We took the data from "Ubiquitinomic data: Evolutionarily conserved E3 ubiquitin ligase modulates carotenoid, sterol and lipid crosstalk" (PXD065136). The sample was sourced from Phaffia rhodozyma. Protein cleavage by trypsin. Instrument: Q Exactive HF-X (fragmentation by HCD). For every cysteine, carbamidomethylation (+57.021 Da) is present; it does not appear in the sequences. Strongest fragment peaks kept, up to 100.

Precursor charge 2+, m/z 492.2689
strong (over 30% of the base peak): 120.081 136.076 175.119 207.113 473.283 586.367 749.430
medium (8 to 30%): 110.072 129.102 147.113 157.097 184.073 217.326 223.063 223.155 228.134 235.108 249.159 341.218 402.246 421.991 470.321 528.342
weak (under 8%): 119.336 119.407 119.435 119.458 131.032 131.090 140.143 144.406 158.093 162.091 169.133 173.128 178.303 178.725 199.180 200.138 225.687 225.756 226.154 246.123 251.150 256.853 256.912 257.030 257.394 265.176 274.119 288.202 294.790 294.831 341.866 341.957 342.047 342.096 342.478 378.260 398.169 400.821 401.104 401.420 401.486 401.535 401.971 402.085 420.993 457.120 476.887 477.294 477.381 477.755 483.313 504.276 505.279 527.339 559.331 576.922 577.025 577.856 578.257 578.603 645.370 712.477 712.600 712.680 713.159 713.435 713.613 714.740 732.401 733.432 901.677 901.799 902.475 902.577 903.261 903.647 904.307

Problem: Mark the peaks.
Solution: 175.119 -> y1, 288.202 -> y2, 402.246 -> y3, 473.283 -> y4, 586.367 -> y5, 749.430 -> y6, 235.108 -> b2, 398.169 -> b3, 158.093 -> y1-NH3, 732.401 -> y6-NH3, 207.113 -> a2, 200.138 -> NL-CO internal, 228.134 -> NL internal, 120.081 -> imm(F), 136.076 -> imm(Y)

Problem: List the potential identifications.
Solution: SFYLANLR [99%]

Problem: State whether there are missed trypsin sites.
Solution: Count: 0.

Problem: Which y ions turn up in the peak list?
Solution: y1, y2, y3, y4, y5 and y6.

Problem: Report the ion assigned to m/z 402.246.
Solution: The peak at m/z 402.246 is the ion y3, which here means the last 3 residues (NLR), charge 1+.

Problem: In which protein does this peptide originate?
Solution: Uncharacterized protein (A0A0F7SL19), residues 25 to 32.